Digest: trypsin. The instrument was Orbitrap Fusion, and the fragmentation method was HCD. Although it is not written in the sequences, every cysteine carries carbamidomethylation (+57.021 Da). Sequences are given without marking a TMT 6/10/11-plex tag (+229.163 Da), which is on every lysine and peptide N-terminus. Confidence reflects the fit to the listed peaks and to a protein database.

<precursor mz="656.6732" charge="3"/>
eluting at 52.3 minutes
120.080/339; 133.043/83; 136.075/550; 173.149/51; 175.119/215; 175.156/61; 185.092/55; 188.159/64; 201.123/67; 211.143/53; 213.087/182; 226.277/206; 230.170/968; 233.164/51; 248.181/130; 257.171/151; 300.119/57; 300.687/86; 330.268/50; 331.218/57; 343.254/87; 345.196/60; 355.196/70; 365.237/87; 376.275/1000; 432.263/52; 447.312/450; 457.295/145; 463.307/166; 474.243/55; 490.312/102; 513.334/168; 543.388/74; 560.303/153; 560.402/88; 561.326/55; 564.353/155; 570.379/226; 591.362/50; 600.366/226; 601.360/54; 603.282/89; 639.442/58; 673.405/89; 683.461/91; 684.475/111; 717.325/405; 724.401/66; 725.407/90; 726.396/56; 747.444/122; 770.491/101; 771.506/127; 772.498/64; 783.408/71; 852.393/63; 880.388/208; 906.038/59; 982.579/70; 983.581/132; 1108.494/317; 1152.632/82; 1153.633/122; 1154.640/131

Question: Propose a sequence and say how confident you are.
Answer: DEENYLDLFSHK (very strong, 99%)

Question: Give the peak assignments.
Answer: y1 = 376.275, y2 = 513.334, y2^2 = 257.171, y3 = 600.366, y3^2 = 300.687, b1 = 345.196, b2 = 474.243, b3 = 603.282, b4 = 717.325, b5 = 880.388, b7 = 1108.494, a5 = 852.393, imm. F = 120.080, imm. Y = 136.075, intact tag = 230.170

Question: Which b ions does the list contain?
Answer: b1, b2, b3, b4, b5 and b7.

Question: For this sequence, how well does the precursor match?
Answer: The computed m/z is 656.6753; the error is therefore -3.3 ppm.